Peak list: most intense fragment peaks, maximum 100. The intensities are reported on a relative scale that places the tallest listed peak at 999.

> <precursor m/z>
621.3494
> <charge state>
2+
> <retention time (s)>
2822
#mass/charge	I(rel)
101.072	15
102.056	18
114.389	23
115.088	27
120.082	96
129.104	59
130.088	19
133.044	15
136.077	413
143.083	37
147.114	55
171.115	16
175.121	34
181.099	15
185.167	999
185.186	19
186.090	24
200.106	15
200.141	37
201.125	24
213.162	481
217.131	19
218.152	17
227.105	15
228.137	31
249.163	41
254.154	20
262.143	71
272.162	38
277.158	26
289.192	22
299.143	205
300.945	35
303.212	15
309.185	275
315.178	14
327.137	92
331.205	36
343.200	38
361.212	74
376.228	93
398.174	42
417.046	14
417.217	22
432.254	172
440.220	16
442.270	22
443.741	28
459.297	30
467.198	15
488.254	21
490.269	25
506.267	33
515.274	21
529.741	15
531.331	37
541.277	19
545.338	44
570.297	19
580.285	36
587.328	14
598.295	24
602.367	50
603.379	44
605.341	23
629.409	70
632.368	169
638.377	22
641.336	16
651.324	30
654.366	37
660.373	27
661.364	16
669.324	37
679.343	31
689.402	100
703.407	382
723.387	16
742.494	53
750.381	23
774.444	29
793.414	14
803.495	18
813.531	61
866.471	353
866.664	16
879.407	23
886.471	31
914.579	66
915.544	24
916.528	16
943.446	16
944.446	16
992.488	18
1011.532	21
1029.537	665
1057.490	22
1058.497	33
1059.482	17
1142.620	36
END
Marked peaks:
147.114 → y1+ +K
262.143 → y2+ +D
361.212 → y3+ +V
432.254 → y4+ +A
545.338 → y5+ +L
632.368 → y6+ +S
703.407 → y7+ +A
866.471 → y8+ +Y
1029.537 → y9+ +Y
515.274 → y9++
1142.620 → y10+ +I
213.162 → b2+ +VI
376.228 → b3+ +Y
129.104 → y1-H2O+
130.088 → y1-NH3+
343.200 → y3-H2O+
1011.532 → y9-H2O+
506.267 → y9-H2O++
185.167 → a2+
171.115 → int. AV
201.125 → int. SL
249.163 → int. IY-CO
254.154 → int. ASL-H2O
272.162 → int. ASL
277.158 → int. IY
299.143 → int. YY-CO
327.137 → int. YY
398.174 → int. YYA
440.220 → int. IYY
136.077 → immonium Y
First choice: VIYYASLAVDK 0.99
Modified residues: none; Mass error: +11.2 ppm; Intensity explained: 68%; Bond coverage: 10 of 10; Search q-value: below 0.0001; Protein: Helix-turn-helix transcriptional regulator (KII88_08650, A0AB35G0Y9); Location: 132-142; Precursor neutral mass: 1240.684 Da; Residues the ladder does not order: none

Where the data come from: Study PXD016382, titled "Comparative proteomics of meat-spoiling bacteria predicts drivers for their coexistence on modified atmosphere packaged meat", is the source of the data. Sample conditions: material: bacterial cells; medium: meat simulation medium; time: exponential growth phase. Digestion enzyme: trypsin. Acquisition: HCD on Q Exactive HF-X.